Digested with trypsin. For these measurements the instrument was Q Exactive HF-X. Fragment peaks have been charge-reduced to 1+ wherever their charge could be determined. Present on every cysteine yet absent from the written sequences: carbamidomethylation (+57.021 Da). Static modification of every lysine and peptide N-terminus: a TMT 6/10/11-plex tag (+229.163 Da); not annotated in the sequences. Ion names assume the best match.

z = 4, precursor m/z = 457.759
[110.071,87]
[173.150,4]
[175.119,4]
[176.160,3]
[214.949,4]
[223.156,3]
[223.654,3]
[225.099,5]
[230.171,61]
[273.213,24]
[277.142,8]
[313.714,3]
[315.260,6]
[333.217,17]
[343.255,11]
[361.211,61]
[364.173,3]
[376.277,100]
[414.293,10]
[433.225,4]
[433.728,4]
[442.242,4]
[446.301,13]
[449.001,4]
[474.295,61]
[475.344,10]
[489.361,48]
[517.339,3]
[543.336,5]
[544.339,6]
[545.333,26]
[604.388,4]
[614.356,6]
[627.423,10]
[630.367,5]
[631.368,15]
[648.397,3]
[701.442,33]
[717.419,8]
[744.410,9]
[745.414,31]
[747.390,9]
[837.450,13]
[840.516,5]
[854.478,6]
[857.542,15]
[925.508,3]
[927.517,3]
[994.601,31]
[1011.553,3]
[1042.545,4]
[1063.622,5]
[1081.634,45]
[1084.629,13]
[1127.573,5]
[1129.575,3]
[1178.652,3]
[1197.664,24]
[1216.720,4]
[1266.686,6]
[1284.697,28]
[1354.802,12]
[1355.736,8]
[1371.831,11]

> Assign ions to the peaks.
[(376.28, "y1"), (475.34, "y2"), (604.39, "y3"), (701.44, "y4"), (857.54, "y5"), (994.60, "y6"), (1081.63, "y7"), (361.21, "b1"), (474.30, "b2"), (545.33, "b3"), (747.39, "b5"), (840.52, "y5-NH3"), (1063.62, "y7-H2O"), (1178.65, "y8-H2O"), (614.36, "b4-H2O"), (333.22, "a1"), (446.30, "a2"), (517.34, "a3"), (225.10, "SH internal"), (110.07, "imm(H)"), (230.17, "tag ion")]

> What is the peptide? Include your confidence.
* MIASDSHRPEVK	very strong

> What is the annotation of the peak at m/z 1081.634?
The peak at m/z 1081.634 belongs to y7, i.e. the last 7 residues (SHRPEVK), charge 1+.

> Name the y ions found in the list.
y1, y2, y3, y4, y5, y6 and y7.

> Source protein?
Bcl-2-associated transcription factor 1 (BCLAF1, Q9NYF8), residues 537 to 548.

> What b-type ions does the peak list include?
b1, b2, b3 and b5.